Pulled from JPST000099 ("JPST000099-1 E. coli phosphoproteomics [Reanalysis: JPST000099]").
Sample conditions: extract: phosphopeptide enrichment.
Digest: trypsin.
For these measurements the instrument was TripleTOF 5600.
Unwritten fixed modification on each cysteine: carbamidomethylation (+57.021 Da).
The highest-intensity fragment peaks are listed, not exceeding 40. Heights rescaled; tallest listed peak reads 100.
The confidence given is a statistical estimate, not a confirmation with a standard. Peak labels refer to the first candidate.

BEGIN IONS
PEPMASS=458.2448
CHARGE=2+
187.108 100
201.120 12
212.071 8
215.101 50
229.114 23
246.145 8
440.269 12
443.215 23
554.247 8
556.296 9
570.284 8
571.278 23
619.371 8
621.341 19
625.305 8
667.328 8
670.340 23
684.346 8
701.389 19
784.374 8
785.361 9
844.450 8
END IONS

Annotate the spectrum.
187.11 = a2, 215.10 = b2, 246.15 = y2, 443.22 = b4, 556.30 = b5, 570.28 = y5-H2O, 571.28 = y5-NH3, 670.34 = b6, 684.35 = y6-NH3, 701.39 = y6, 784.37 = b7

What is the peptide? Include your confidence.
DVLDLNNL (99%)

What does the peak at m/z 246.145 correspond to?
At m/z 246.145 the ion is y2, which denotes the last 2 residues (NL), charge 1+.

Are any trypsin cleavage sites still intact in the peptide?
None were missed.